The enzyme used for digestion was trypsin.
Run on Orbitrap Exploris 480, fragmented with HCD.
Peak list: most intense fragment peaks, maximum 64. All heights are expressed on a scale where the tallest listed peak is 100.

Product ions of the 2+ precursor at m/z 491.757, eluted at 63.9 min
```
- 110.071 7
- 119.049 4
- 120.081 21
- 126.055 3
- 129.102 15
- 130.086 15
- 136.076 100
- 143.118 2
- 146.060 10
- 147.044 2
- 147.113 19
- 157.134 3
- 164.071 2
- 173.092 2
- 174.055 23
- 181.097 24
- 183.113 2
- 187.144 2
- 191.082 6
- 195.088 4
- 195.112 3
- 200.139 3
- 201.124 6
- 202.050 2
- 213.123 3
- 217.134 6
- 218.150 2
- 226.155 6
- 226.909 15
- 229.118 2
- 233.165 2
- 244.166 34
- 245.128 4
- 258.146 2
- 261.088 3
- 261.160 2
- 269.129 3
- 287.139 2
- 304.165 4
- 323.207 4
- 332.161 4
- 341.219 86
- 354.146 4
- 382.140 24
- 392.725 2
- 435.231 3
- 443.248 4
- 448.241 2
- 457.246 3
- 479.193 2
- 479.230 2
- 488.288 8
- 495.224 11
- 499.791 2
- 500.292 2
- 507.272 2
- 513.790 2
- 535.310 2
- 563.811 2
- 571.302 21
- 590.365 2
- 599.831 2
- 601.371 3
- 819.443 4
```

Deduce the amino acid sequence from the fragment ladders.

Precursor m/z = 491.757, charge = 2+, neutral mass = 981.499 Da.

y-ion series, C-terminus onward, starting at 19.018 (water plus a proton):
y1 147.113: +128.095 = K
y2 244.166: +97.053 = P
y3 341.219: +97.053 = P
y4 488.288: +147.069 = F
y5 601.371: +113.083 = L/I
y? 819.443: +218.072 = a gap that may be A + M(+15.99), or M + S (this step gives no order)
Interval from the last y ion to the full peptide (MH+): 163.06 = Y

b ladder, read from the N-terminal end, beginning with a proton (1.007):
b? 382.140: +381.133 = a gap, not read here
b? 495.224: +113.084 = L/I

What the steps support is Y{218.072}LFPPK; they leave the rest open. L is written for L/I.

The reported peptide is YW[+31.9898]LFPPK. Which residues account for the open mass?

218.072 Da is W[+31.9898], whose residues add up to 218.069.
Its calculated mass is 981.496 Da, and the precursor gives 981.499.

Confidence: highly likely, 90%
Annotated peaks:
immonium F 120.081
y1-H2O 129.102
y1-NH3 130.086
immonium Y 136.076
y1 147.113
int PP 195.112
int FP-CO 217.134
y2-H2O 226.155
int LF-CO 233.165
y2 244.166
int FP 245.128
int LF 261.160
int W[+31.9898]L-CO 304.165
y3-H2O 323.207
int W[+31.9898]L 332.161
y3 341.219
a2 354.146
b2 382.140
int W[+31.9898]LF 479.230
y4 488.288
b3 495.224
y5 601.371
y6 819.443